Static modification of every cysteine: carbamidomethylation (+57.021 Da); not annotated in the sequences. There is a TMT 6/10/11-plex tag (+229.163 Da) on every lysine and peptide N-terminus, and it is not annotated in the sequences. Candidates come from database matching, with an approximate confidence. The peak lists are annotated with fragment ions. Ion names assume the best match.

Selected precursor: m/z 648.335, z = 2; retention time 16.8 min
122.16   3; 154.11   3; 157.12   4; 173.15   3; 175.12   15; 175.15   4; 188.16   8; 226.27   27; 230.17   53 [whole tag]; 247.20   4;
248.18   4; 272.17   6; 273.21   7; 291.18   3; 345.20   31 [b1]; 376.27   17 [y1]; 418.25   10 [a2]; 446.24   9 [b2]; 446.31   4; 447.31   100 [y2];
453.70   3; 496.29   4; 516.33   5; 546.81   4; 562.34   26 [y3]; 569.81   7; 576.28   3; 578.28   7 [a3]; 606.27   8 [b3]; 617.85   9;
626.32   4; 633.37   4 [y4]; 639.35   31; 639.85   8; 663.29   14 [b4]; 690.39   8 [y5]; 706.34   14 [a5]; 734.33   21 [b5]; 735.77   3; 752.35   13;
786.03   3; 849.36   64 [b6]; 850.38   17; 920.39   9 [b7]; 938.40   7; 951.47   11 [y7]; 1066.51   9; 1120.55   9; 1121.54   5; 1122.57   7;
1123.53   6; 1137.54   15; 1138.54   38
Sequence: DTCGAN[+0.9840]AK, high, 99%
Modified residues: deamidation on N6
Elemental formula: C47[13C]8H92N12[15N]2O19S
Theoretical neutral mass: 1294.6593 Da
Intensity explained: 57%
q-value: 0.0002
Protein's organism: Homo sapiens
Precursor neutral mass: 1294.655 Da

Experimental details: This one is from Homo sapiens. Sample conditions: strain: SaOS-2; material: osteosarcoma cells; tmt mix: MST4 overexpression and empty vector control, three replicates each. The digest was prepared with trypsin. The measurements used Orbitrap Fusion as the mass spectrometer and HCD for fragmentation.